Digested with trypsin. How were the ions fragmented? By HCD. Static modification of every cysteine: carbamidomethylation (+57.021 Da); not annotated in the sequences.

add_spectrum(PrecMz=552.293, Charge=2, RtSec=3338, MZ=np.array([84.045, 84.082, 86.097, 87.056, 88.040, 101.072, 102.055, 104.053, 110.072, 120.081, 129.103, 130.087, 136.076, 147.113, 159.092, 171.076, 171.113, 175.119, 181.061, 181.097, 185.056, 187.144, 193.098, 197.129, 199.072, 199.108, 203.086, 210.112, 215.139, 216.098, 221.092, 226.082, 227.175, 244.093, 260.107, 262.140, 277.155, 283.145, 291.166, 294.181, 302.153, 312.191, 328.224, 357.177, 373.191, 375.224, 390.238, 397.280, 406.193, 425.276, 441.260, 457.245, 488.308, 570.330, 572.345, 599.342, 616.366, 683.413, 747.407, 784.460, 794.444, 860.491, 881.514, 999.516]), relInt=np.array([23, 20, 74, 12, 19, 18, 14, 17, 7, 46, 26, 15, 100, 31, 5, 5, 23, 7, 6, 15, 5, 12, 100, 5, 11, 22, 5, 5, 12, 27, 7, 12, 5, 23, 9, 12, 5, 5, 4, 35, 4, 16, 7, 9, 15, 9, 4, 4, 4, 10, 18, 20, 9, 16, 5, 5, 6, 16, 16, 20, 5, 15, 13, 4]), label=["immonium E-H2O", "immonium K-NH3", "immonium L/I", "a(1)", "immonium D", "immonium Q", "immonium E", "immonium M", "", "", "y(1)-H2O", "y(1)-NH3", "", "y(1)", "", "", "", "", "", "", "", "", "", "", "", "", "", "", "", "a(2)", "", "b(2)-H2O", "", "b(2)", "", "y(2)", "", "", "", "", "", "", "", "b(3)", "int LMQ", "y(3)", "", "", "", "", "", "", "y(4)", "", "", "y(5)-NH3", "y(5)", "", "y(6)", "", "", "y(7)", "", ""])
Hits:
- NELMQLLDK (secure, 99%)
Modifications: none | Elemental formula: C47H82N12O16S | Theoretical neutral mass: 1102.5692 Da | Matched intensity: 40% | Bond coverage: 7 of 8 | Residues the ladder does not order: N1-E2